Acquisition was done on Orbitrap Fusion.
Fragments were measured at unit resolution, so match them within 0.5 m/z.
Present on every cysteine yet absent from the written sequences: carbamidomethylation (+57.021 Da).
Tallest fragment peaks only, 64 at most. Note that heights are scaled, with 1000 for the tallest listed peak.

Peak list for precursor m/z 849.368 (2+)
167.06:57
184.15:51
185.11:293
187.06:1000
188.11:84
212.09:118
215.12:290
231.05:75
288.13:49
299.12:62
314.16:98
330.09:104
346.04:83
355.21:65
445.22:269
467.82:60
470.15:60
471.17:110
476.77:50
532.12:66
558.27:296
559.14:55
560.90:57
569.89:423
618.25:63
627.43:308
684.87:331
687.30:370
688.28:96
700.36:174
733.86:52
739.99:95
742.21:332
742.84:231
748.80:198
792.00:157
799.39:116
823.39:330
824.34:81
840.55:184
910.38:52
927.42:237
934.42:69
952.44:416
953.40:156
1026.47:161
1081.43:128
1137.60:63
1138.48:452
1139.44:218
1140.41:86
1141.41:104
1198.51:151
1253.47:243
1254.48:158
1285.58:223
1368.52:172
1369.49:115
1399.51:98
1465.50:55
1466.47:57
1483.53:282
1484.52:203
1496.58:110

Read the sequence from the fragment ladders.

The uncharged mass of the precursor at m/z 849.368 (2+) is 1696.721 Da.

Start at 19.018 (water plus a proton) and follow the y series from the C-terminus:
y? 185.11: +166.09 = a gap, left open
y? 314.16: +129.05 = E
y? 445.22: +131.06 = M
y? 558.27: +113.05 = L/I
y? 687.30: +129.03 = E
y? 823.39: +136.09 = a gap, left open
y? 952.44: +129.05 = E
y? 1081.43: +128.99 = E
y? 1138.48: +57.05 = G
y? 1368.52: +230.04 = tentatively D + D, or E + T, or M + V, order unknown
y? 1483.53: +115.01 = D
Spacing between the final y ion and MH+: 214.20 = tentatively D + V, or L/I + T, order unknown

The b ions, taken from the N-terminus, build up from a proton (1.007):
b2 215.12: +214.11 = tentatively D + V, or L/I + T, order unknown
b3 330.09: +114.97 = D
b? 1140.41: +810.32 = a gap, left open

These steps get as far as [gap 214.11]D[gap 230.04]GEE[gap 136.09]ELME[gap 166.09], leaving the gaps open. L = Leu or Ile.

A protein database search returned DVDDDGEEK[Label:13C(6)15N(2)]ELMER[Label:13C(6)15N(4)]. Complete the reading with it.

DV weighs 214.095, for the gap of 214.11.
DD weighs 230.054, for the gap of 230.04.
K[Label:13C(6)15N(2)] weighs 136.109, for the gap of 136.09.
R[Label:13C(6)15N(4)] weighs 166.109, for the gap of 166.09.
Whole peptide: calculated 1696.722 Da, measured 1696.721.

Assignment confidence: confident
Annotation:
  185.11 y1 +R[Label:13C(6)15N(4)]
  314.16 y2 +E
  445.22 y3 +M
  558.27 y4 +L
  687.30 y5 +E
  823.39 y6 +K[Label:13C(6)15N(2)]
  952.44 y7 +E
  476.77 y7++
  1081.43 y8 +E
  1138.48 y9 +G
  569.89 y9++
  1368.52 y11 +DD
  684.87 y11++
  1483.53 y12 +D
  742.21 y12++
  792.00 y13++ +V
  215.12 b2 +DV
  330.09 b3 +D
  1140.41 b10
  167.06 y1-H2O
  934.42 y7-H2O
  467.82 y7-H2O++
  560.90 y9-H2O++
  1465.50 y12-H2O
  1466.47 y12-NH3
  1496.58 b13-NH3
  187.06 a2
  532.12 a5
  627.43 y10++ or b11++
  1253.47 b11 or y10
  840.55 precursor-H2O++
  559.14 y4 isotope
  688.28 y5 isotope
  824.34 y6 isotope
  953.40 y7 isotope
  1139.44 y9 isotope
  1369.49 y11 isotope
  1484.52 y12 isotope